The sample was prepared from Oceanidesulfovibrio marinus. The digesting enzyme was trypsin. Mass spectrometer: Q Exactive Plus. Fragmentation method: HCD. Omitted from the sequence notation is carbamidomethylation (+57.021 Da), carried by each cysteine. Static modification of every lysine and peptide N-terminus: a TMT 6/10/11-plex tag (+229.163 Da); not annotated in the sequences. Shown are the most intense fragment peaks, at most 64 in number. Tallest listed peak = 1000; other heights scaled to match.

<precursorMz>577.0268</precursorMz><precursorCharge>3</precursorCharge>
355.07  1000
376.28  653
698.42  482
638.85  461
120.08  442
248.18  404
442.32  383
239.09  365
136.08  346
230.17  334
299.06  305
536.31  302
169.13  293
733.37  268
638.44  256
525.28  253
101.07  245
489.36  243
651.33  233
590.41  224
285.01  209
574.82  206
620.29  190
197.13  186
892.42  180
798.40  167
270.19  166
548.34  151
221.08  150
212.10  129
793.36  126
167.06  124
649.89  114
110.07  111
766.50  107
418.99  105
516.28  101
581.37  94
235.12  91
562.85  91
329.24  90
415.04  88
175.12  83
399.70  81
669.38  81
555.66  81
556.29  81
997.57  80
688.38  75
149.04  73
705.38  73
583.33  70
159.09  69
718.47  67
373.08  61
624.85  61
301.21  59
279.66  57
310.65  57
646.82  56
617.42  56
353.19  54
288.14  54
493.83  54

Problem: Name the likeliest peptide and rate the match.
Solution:
* VIPVQSGTQTLK - 0.99

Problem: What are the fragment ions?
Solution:
m/z 376.28: y(1)
m/z 442.32: b(2)
m/z 230.17: cleaved tag
m/z 638.44: b(4)
m/z 101.07: imm(Q)
m/z 489.36: y(2)
m/z 590.41: y(3)
m/z 766.50: b(5)
m/z 329.24: b(1)
m/z 718.47: y(4)

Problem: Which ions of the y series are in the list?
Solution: y1, y2, y3 and y4.

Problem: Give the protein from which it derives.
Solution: Tryptophan synthase beta chain (trpB, A0ABX6NHZ3), residues 161 to 172.